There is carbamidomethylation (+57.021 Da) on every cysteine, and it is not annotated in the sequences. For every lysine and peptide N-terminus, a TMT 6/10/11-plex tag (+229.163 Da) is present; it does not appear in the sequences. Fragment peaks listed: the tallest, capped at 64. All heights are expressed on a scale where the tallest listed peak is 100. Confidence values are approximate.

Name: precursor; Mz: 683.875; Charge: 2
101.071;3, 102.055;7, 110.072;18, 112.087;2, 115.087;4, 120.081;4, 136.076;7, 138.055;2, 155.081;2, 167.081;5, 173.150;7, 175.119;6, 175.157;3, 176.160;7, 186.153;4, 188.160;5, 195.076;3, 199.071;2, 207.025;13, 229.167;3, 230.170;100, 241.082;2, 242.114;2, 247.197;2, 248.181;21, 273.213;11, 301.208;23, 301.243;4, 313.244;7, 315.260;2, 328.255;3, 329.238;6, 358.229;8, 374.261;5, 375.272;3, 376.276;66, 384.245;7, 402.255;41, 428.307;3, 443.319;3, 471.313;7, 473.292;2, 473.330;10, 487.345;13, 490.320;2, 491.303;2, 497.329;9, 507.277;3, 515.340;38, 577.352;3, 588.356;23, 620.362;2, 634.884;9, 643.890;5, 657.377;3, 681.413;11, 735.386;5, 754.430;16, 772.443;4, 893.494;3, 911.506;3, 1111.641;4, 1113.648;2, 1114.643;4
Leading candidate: ATLPS(ph)PDK
How sure: near certain, 99%
Modified residues: phosphorylation on S5 | Molecular formula: C52[13C]8H102N11[15N]2O20P | Calculated mass: 1365.7311 Da | Explained intensity: 62% | Bond coverage: 6 of 7 | Protein: Ubiquitin-like modifier-activating enzyme 1 (UBA1, P22314) | Taxon: Homo sapiens | Measured neutral mass: 1365.735 Da | Order not shown by the fragments: P4-S5
Peaks accounted for: 230.17 is intact tag | 273.21 is a1 | 301.21 is b1 | 374.26 is a2 | 376.28 is y1 | 384.25 is b2-H2O | 402.26 is b2 | 473.29 is y2-H2O | 487.35 is a3 | 491.30 is y2 | 497.33 is b3-H2O | 515.34 is b3 | 588.36 is y3 | 634.88 is precursor-H3PO4++ | 657.38 is y4-H3PO4 | 681.41 is b5-H3PO4 | 754.43 is y5-H3PO4 | 893.49 is b7-H3PO4

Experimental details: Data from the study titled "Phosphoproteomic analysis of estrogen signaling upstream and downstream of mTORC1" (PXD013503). Derived from Homo sapiens. Sample conditions: strain: MCF-7; material: cells; mixed conditions: estrogen; estrogen plus rapamycin. Instrument of acquisition: Q Exactive.